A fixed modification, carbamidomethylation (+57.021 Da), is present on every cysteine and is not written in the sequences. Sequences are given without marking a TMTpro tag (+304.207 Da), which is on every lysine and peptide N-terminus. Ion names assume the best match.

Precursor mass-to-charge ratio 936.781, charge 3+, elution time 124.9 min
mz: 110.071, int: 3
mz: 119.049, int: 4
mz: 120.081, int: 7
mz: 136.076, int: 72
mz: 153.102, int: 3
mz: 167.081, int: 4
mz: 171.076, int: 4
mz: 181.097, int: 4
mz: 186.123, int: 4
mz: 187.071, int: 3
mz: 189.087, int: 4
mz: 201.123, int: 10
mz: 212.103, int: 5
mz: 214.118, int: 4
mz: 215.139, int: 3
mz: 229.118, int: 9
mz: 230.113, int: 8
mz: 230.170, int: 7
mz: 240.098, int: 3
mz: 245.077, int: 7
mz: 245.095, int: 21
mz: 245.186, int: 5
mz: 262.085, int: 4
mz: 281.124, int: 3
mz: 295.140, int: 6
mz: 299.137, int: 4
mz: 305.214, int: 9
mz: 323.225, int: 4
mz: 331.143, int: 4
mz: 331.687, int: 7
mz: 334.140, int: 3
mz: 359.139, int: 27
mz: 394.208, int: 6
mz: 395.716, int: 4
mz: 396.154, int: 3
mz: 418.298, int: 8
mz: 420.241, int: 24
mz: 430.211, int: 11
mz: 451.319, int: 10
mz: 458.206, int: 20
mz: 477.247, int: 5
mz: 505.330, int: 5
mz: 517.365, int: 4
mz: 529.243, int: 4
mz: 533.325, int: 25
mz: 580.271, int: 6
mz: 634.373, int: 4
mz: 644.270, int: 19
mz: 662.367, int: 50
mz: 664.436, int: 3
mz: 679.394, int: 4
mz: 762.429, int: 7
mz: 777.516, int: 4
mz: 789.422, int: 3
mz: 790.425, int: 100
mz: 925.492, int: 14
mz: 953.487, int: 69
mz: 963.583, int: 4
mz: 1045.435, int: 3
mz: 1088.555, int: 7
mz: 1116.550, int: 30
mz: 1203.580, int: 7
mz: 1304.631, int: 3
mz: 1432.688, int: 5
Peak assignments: {"790.43": "b4", "136.08": "Y immonium", "953.49": "b5", "662.37": "b3", "1116.55": "b6", "533.33": "b2", "420.24": "b1", "245.10": "int(M(+15.99)P)", "925.49": "a5", "201.12": "int(ID-CO)", "305.21": "whole tag", "229.12": "int(ID)", "230.11": "int(TQ)", "762.43": "a4", "1088.56": "a6", "245.08": "int(DE)", "1203.58": "b7", "245.19": "y2", "212.10": "int(TQ-H2O)", "1432.69": "b9", "505.33": "a2", "186.12": "int(NV-CO)", "634.37": "a3", "189.09": "int(ST)", "171.08": "int(ST-H2O)", "214.12": "int(NV)", "1304.63": "b8", "187.07": "int(AD)"}
Best match: DIEQYYSTQIDEM(+15.99)PMNVADLI - 0.65; alternatively DIEQYYSTQIDEMPM(+15.99)NVADLI - 0.35
Same sequence; the site is what is uncertain.
From protein: Eukaryotic initiation factor 4A-III (Eif4a3, Q91VC3) | Organism: Mus musculus | Measured neutral mass: 2807.321 Da

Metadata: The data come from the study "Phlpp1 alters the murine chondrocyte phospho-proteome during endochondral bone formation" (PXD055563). The specimen is from Mus musculus. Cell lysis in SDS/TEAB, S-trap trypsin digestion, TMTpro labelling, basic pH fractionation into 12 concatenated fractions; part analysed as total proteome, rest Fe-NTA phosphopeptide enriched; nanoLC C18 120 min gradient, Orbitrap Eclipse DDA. The sample: material: chondrocytes; extract: total protein (unenriched); fraction: 03. Protease used: trypsin.